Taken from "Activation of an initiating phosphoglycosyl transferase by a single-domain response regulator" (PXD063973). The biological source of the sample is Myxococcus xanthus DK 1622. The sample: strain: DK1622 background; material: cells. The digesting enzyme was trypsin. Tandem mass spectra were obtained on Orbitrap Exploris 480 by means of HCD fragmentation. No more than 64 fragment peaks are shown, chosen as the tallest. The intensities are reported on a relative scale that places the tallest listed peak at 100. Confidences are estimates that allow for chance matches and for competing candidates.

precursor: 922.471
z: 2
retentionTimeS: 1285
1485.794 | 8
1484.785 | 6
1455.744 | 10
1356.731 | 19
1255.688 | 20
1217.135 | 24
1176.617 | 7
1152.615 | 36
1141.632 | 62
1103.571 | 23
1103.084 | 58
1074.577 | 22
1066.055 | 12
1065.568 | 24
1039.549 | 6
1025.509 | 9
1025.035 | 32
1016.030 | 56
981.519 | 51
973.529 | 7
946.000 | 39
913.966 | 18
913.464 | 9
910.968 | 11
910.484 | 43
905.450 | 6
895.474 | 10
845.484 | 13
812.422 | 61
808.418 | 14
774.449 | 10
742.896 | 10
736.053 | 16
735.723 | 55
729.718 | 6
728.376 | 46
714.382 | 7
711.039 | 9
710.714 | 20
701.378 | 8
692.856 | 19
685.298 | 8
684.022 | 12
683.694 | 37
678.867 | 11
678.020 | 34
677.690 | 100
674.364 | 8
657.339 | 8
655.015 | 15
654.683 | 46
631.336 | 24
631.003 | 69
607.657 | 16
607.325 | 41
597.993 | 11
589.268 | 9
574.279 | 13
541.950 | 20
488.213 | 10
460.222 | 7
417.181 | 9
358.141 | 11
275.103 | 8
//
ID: DIMGATNPAQAAEGTIRK, near certain, 99%
PTMs: none
Backbone bonds with an ion: 8 of 17
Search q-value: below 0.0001
Protein: Nucleoside diphosphate kinase (ndk, Q1D6I7)
Position in protein: 88-105
Organism: Myxococcus xanthus
Measured neutral mass: 1842.927 Da
Order not shown by the fragments: D1-I2, P8-Q10, A12-K18
Assignments:
  1141.632 y11+
  1255.688 y12+
  1356.731 y13+
  913.966 parent-NH3++
  808.418 y16++
  845.484 y8+
  678.867 y13++
  742.896 y15++
  488.213 b5+
  774.449 y7+
  913.464 parent-H2O++
  417.181 b4+
  589.268 b6+
  1485.794 y15+ iso1
  685.298 b7-H2O+
  460.222 a5+
  714.382 y14++
  1484.785 y15+